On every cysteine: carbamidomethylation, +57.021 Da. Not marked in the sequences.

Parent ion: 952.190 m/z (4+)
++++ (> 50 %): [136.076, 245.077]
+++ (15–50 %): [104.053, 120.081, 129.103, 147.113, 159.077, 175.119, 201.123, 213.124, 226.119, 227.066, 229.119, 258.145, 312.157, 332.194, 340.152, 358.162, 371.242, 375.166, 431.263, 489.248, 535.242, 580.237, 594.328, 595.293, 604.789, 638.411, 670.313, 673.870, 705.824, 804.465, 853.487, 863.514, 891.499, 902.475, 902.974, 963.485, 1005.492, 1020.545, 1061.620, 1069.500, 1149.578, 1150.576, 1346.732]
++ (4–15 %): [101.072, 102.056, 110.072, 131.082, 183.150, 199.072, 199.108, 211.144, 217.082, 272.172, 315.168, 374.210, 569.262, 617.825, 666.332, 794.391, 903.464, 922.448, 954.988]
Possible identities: not identified

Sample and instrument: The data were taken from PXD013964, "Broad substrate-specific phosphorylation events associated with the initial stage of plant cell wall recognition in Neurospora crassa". The analysed material came from Neurospora crassa. Recorded for this sample: strain: FGSC 2489; genotype: wild type; medium: Vogel's salts, pre-grown on 2% sucrose; treatment: D-galacturonic acid + L-rhamnose; dose: 1 mM each; time: 2 minute; extract: IMAC phosphopeptide enrichment. The experiment used Q Exactive as its mass spectrometer.